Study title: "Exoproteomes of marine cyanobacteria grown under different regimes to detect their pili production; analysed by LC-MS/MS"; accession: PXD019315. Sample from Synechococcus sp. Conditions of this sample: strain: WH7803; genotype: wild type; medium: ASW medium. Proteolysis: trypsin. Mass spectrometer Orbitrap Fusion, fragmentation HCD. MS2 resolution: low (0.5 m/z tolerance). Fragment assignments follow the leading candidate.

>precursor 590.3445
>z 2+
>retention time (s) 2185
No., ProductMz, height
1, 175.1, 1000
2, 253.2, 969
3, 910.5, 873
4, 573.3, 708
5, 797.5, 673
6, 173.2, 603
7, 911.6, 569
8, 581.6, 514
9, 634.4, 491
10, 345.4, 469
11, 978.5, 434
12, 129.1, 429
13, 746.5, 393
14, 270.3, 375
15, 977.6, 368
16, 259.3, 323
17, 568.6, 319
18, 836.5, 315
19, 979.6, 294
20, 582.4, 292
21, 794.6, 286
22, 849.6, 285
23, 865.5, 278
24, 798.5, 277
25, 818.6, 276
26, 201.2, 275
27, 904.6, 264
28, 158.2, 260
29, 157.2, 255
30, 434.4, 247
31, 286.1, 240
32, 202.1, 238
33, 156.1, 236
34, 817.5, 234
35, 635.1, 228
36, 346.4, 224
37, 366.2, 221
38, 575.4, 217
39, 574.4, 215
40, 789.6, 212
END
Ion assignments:
  175.1 y1
  253.2 b2-NH3
  910.5 y8
  797.5 y7
  911.6 y8 M+1
  581.6 p-H2O 2+
  634.4 y6
  746.5 b6
  270.3 b2
  798.5 y7 M+1
  904.6 b8
  158.2 y1-NH3
  157.2 y1-H2O
  434.4 y4
  817.5 b7
  366.2 b3-NH3
  789.6 a7
Shortlist:
1. LRLYSIASTR	0.99
Molecular formula: C52H90N16O15; Mass error: -2.3 ppm; Share of listed intensity explained: 51%; Neutral mass: 1178.674 Da